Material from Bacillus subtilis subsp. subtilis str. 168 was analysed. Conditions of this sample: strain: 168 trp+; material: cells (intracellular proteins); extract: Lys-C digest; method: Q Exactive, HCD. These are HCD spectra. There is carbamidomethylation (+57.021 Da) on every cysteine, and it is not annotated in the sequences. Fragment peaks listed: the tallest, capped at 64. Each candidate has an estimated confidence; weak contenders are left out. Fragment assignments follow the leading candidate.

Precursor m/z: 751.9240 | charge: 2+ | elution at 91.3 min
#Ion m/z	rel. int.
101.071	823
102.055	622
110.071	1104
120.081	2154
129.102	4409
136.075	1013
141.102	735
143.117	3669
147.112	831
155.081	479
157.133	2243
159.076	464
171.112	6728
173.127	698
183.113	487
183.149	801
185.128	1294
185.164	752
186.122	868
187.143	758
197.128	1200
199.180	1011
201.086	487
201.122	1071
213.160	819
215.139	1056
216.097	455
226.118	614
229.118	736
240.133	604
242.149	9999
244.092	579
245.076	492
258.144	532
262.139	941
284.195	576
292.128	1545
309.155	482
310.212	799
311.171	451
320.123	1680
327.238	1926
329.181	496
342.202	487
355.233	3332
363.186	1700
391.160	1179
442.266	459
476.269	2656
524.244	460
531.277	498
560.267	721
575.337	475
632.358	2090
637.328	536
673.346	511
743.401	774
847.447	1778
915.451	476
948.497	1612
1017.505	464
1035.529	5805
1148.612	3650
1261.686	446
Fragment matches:
147.112 y1
262.139 y2
363.186 y3
476.269 y4
575.337 y5
632.358 y6
847.447 y8
948.497 y9
1035.529 y10
1148.612 y11
1261.686 y12
171.112 b2
242.149 b3
355.233 b4
129.102 y1-H2O
143.117 a2
327.238 a4
157.133 int(IA-CO)
173.127 int(IS-CO)
183.113 int(IS-H2O)
185.128 int(IA)
185.164 int(VL-CO)
187.143 int(LT-CO)
197.128 int(LT-H2O)
201.122 int(IS)
213.160 int(VL)
215.139 int(LT)
216.097 int(SQ)
101.071 imm Q
Proposed peptide: GIAIISTSQGVLTDK (0.99)
Modified residues: none
Theoretical neutral mass: 1501.8352 Da
Matched intensity: 71%
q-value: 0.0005
From protein: Small ribosomal subunit protein uS8 (rpsH, P12879)
Residues: 102-116
Species: Bacillus subtilis